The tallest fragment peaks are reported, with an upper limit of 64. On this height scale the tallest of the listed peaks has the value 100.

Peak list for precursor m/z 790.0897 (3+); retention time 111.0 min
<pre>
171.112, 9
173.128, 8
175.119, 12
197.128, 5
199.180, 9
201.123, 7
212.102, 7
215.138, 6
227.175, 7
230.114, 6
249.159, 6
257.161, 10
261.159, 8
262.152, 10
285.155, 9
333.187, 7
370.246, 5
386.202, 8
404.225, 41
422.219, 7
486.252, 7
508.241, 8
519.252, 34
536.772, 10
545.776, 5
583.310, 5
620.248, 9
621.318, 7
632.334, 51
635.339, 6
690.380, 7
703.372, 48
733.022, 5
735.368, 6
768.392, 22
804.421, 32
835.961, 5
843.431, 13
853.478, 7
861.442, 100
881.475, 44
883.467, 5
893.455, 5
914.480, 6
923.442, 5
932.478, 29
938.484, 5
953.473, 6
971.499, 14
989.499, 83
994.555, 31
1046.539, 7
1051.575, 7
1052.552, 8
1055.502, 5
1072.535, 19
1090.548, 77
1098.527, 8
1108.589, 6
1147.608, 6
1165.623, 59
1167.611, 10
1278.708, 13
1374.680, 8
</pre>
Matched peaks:
- 171.112: int IG
- 175.119: y1
- 197.128: int IT-H2O
- 199.180: int II-CO
- 212.102: int TGA-H2O
- 215.138: int IT
- 227.175: int II
- 230.114: int TGA
- 261.159: int LF
- 262.152: y2
- 285.155: int IGGG
- 333.187: y3
- 404.225: y4
- 422.219: y9-H2O++
- 486.252: y11-H2O++
- 508.241: b4
- 519.252: y5
- 536.772: y12-H2O++
- 545.776: y12++
- 583.310: b11++
- 621.318: b5
- 632.334: y6
- 690.380: b13++
- 703.372: y7
- 768.392: b6
- 804.421: y8
- 843.431: y9-H2O
- 853.478: a7
- 861.442: y9
- 881.475: b7
- 932.478: y10
- 989.499: y11
- 994.555: b8
- 1051.575: b9
- 1072.535: y12-H2O
- 1090.548: y12
- 1147.608: b11-H2O
- 1165.623: b11
- 1278.708: b12
Assignment: KTYDLFIIGGGITGAGTALDAASR (secure)
PTMs: none; Elemental formula: C105H170N28O34; Intensity explained: 83%; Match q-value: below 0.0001; Species: Bacillus atrophaeus; Precursor neutral mass: 2367.247 Da

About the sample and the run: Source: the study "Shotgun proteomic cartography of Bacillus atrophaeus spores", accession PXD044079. The sample was obtained from Bacillus atrophaeus ATCC 9372. Sample details: strain: ATCC 9372; material: spores; extract: SDS-PAGE single band, trypsin digest. The proteins underwent trypsin digestion. Spectra were acquired on Q Exactive HF.